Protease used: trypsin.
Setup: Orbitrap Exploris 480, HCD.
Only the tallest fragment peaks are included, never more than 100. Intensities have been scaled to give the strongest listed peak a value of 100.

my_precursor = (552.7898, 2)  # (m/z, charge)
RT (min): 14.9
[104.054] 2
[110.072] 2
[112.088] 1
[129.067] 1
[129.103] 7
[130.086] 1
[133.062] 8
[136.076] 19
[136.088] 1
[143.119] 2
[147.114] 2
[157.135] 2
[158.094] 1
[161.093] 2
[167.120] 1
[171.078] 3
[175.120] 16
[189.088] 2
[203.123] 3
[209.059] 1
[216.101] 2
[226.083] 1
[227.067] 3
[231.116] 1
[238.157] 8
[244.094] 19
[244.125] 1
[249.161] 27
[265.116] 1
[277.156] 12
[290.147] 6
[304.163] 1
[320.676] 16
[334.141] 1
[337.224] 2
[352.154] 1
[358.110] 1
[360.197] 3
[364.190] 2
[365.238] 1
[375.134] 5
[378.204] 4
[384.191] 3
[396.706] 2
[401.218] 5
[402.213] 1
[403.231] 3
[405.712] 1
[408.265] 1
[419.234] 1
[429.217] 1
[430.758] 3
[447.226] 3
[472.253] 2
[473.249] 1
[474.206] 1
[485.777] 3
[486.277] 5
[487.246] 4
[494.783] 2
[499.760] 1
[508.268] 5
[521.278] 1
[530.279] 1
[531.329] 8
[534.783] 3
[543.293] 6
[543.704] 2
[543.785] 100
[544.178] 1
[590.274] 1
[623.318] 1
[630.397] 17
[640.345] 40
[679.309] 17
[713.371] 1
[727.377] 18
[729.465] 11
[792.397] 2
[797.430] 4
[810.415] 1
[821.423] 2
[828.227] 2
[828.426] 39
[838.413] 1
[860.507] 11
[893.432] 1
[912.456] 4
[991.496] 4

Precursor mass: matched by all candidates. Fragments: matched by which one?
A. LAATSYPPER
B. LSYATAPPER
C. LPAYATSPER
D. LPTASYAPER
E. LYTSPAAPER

E.

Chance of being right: 99%
Peak identities: 543.785 -> parent-H2O++, 640.345 -> y6, 828.426 -> y8, 249.161 -> a2, 136.076 -> Y immonium, 727.377 -> y7, 320.676 -> y6++, 175.120 -> y1, 277.156 -> b2, 543.293 -> y5, 401.218 -> y3, 991.496 -> y9, 912.456 -> b9-H2O, 378.204 -> b3, 487.246 -> y9-H2O++, 171.078 -> int TS-H2O, 447.226 -> b4-H2O, 360.197 -> b3-H2O, 384.191 -> y3-NH3, 472.253 -> y4, 189.088 -> int TS, 161.093 -> int TS-CO, 364.190 -> y7++, 810.415 -> y8-H2O, 304.163 -> y2, 623.318 -> y6-NH3, 405.712 -> y8-H2O++, 158.094 -> y1-NH3, 352.154 -> int YTS, 334.141 -> int YTS-H2O, 112.088 -> R-NH3 immonium